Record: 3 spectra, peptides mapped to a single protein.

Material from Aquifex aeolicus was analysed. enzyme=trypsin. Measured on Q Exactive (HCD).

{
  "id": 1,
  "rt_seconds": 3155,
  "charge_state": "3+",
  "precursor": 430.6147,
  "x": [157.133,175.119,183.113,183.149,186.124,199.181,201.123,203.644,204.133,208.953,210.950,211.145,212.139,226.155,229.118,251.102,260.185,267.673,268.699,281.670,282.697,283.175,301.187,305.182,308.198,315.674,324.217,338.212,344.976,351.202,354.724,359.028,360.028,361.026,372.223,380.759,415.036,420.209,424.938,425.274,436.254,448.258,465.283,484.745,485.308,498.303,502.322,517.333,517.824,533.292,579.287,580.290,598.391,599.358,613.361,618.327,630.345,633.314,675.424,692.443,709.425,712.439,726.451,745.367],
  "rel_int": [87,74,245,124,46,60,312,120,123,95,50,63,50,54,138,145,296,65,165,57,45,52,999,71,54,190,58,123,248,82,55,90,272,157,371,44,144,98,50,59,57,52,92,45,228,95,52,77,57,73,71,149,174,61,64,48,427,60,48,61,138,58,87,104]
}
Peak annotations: y3 301.19 | y4 372.22 | y5 485.31 | y6 598.39 | y7-NH3 709.43 | y2 204.13 | b6-NH3(2+) 338.21 | y7 726.45 | b6 692.44 | prec-NH3(3+) isotope 425.27 | int PPIQ 436.25 | b4(2+) 226.16 | int PPI 308.20 | y3-H2O 283.18 | prec-NH3(3+) 424.94 | b6-NH3 675.42 | y2-H2O 186.12 | b5(2+) 282.70
Call: KKPPIQIIAPGK - 0.99

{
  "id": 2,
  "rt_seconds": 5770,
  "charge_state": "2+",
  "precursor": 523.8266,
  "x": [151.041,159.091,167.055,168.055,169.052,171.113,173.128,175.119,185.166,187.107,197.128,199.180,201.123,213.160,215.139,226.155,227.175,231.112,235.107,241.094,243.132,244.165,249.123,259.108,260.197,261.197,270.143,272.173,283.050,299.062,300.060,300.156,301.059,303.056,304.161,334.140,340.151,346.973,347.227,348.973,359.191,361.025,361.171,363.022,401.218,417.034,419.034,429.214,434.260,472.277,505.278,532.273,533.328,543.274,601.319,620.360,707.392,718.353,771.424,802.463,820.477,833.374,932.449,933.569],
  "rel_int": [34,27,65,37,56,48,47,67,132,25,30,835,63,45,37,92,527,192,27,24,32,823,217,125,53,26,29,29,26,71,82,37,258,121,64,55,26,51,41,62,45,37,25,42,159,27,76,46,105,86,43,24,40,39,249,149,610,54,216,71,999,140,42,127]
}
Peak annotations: y8 820.48 | a2 199.18 | y7 707.39 | b2 227.18 | y6 620.36 | y9 933.57 | y4 434.26 | y8-H2O 802.46 | int LS 201.12 | y2 260.20 | int LS-CO 173.13 | y3 347.23 | y5 533.33 | int SV 187.11 | int SSVS 361.17
Call: LLLSSVSSLK - 0.99
Likely interfering peptide: EFGIEIDPK, charge 2, m/z 524.27; its peaks: y2 244.17 | b3 334.14 | y3 359.19 | y4 472.28 | y5 601.32 | y7 771.42

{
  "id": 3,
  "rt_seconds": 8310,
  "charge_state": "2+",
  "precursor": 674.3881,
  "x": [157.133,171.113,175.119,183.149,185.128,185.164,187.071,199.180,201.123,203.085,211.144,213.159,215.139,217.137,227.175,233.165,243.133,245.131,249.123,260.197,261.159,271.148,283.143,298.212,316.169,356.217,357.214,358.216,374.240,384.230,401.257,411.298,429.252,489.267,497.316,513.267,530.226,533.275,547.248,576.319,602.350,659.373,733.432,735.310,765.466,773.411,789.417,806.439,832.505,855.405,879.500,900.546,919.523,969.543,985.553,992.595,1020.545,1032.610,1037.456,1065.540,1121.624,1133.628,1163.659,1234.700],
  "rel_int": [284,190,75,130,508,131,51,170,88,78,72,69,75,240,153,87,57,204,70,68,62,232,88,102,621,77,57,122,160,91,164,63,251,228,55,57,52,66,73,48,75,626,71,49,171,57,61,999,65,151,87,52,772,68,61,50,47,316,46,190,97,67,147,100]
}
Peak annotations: y7 806.44 | y8 919.52 | y6 659.37 | b3 316.17 | b2 185.13 | y9 1032.61 | a2 157.13 | b4 429.25 | int ML-CO 217.14 | y4 489.27 | int ML 245.13 | int GI 171.11 | int LL-CO 199.18 | a4 401.26 | y3 374.24 | int LL 227.18 | y10 1163.66 | int MLL 358.22 | int LF-CO 233.17 | int AM 203.09 | y5 602.35 | y2 260.20 | int LF 261.16 | y7-NH3 789.42 | y3-NH3 357.21
Call: LAMLLFGIDNIK - 0.99

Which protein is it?
Phenylalanine--tRNA ligase alpha subunit (pheS, O67087).

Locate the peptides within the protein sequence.
LLLSSVSSLK (13-22), KKPPIQIIAPGK (181-192), LAMLLFGIDNIK (313-324).

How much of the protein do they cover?
They cover 34 of 338 residues (10%).